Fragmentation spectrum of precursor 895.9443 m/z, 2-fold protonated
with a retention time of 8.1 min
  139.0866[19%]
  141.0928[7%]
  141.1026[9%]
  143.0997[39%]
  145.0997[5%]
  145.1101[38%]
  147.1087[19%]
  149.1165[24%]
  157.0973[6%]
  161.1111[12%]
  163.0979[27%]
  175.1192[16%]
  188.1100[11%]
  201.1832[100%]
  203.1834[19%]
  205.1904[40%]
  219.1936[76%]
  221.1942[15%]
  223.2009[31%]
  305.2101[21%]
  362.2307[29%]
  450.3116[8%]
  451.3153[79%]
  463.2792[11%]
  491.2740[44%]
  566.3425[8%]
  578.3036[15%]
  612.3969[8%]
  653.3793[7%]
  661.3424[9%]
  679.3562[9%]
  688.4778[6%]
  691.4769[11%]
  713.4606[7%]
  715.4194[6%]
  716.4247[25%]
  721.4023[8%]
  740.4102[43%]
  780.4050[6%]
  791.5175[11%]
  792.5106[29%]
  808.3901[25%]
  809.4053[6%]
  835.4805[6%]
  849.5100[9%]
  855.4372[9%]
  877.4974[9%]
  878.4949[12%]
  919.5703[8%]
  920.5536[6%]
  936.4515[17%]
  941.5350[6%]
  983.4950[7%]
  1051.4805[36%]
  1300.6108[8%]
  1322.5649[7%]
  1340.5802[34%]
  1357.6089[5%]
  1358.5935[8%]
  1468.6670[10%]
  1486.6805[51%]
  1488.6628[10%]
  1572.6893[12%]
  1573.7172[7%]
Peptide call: [iTRAQ8plex]-GESTEQDSSDK[iTRAQ8plex] (secure)
Theoretical neutral mass: 1789.8791 Da; Precursor error: -2.8 ppm; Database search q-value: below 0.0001; Neutral mass: 1789.874 Da
Explained peaks:
mz,ion
451.32,y1
566.34,y2
653.38,y3
740.41,y4
855.44,y5
983.50,y6
1300.61,y9
362.23,b1
491.27,b2
578.30,b3
679.36,b4
808.39,b5
936.45,b6
1051.48,b7
1340.58,b10
661.34,b4-H2O
1322.56,b10-H2O
463.28,a2
780.41,a5
305.21,tag ion

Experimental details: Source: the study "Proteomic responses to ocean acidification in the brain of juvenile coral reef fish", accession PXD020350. Species: Acanthochromis polyacanthus. Conditions of this sample: material: whole brain; time: juvenile, 5 weeks old; extract: protein, tryptic peptides, SCX fractionated; mixed channels: control and elevated CO2 (short-term, long-term, inter-generational) for sensitive and tolerant parental phenotypes. Enzyme: trypsin. The peptides were measured on Q Exactive HF.